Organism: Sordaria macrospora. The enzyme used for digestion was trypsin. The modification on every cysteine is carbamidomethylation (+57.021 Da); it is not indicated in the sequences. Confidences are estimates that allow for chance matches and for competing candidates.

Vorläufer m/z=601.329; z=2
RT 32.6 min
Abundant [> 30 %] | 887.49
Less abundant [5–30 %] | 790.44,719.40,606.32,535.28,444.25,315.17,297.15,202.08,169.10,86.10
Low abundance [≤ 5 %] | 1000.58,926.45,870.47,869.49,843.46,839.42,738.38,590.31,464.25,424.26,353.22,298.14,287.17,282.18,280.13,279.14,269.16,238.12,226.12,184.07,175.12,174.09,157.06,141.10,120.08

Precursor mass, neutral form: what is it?
Neutral mass = 2 × (m/z − 1.00728) = 1200.643 Da.

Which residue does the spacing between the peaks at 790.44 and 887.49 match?
The distance between the peaks is 97.05, which fits the residue mass of proline (P), 97.05.

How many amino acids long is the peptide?
The peptide has 12 residues.

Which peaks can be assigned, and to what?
[(175.12, "y1 +R"), (464.25, "y4 +STT"), (535.28, "y5 +A"), (606.32, "y6 +A"), (719.40, "y7 +I"), (790.44, "y8 +A"), (887.49, "y9 +P"), (444.25, "y9++"), (1000.58, "y10 +I"), (202.08, "b2 +NS"), (315.17, "b3 +I"), (869.49, "y9-H2O"), (870.47, "y9-NH3"), (184.07, "b2-H2O"), (297.15, "b3-H2O"), (298.14, "b3-NH3"), (174.09, "a2"), (287.17, "a3"), (141.10, "internal PA-CO"), (169.10, "internal PA"), (282.18, "internal IPA"), (353.22, "internal PAIA"), (424.26, "internal PAIAA"), (86.10, "imm L/I")]

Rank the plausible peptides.
NSIPAIAASTTR
How sure: very high, 99%
Not ruled out: -

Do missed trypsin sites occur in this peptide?
None present.

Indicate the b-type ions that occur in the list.
b2 and b3.

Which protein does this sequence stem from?
Uncharacterized protein (SMACR_08908, A0A8S8ZEU6), residues 519 to 530.

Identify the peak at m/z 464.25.
mz=464.25; ion=y4; description=the last 4 residues (STTR), charge 1+